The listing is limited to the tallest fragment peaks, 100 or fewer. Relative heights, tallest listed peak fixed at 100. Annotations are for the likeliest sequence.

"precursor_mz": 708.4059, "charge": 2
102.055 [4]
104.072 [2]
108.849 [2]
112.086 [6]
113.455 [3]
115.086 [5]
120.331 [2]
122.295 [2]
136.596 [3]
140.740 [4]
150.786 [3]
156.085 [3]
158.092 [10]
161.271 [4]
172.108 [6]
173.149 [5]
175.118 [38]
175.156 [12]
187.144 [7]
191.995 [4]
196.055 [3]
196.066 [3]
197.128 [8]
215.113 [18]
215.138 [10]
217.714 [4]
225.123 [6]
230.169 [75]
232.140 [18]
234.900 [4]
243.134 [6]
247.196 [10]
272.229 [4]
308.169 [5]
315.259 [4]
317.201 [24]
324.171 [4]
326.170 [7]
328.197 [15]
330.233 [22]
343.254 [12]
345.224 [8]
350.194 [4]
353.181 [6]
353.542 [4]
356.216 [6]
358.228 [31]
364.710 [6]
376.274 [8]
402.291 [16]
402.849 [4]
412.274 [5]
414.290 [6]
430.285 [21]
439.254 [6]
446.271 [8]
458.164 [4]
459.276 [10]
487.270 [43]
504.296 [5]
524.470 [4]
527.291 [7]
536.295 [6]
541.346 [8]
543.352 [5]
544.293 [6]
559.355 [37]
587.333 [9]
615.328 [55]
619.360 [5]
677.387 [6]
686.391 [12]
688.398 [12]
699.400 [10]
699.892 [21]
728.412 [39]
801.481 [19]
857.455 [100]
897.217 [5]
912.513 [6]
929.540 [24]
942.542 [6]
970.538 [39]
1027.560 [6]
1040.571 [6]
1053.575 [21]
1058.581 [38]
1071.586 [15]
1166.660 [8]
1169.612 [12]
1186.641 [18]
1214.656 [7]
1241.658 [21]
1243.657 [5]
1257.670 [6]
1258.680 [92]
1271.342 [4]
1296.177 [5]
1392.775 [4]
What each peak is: y1 +R (175.118), y2 +G (232.140), y3 +L (345.224), y4 +T (446.271), y5 +L (559.355), y6 +E (688.398), y7 +L (801.481), y8 +Q (929.540), y9 +E (1058.581), b1 +[TMT6plex]-Q (358.228), b2 +E (487.270), b3 +Q (615.328), b4 +L (728.412), b5 +E (857.455), b6 +L (970.538), b7 +T (1071.586), y1-NH3 (158.092), y2-NH3 (215.113), y3-NH3 (328.197), y5-H2O (541.346), y8-NH3 (912.513), y9-H2O (1040.571), b7-H2O (1053.575), b8-H2O (1166.660), a1 (330.233), a2 (459.276), a3 (587.333), a6 (942.542), precursor-H2O 2+ (699.400), precursor-NH3 2+ (699.892), int(LT-CO) (187.144), int(LT-H2O) (197.128), int(LT) (215.138), int(LE-H2O) (225.123), int(LE) (243.134), int(LEL) (356.216), immonium E (102.055), immonium R-NH3 (112.086), cleaved tag (230.169)
Peptide: [TMT6plex]-QEQLELTLGR
Chance of being right: 0.99
Lower-ranked matches: nothing close
PTMs: a TMT 6/10/11-plex tag on the N-terminus; Explained intensity: 63%; Bond coverage: 9 of 9; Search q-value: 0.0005; Source protein: Microtubule-actin cross-linking factor 1, isoforms 1/2/3/4 (Macf1, Q9QXZ0); Protein positions: 5184-5193; Protein's organism: Mus musculus; Precursor neutral mass: 1414.797 Da; Order taken from the database: none

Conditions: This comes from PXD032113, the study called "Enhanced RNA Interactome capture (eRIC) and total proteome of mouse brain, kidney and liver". The sample derives from Mus musculus. Conditions of this sample: strain: C57BL/6J; genotype: wild type. The enzyme used for digestion was trypsin. The instrument in this experiment was Orbitrap Fusion Lumos.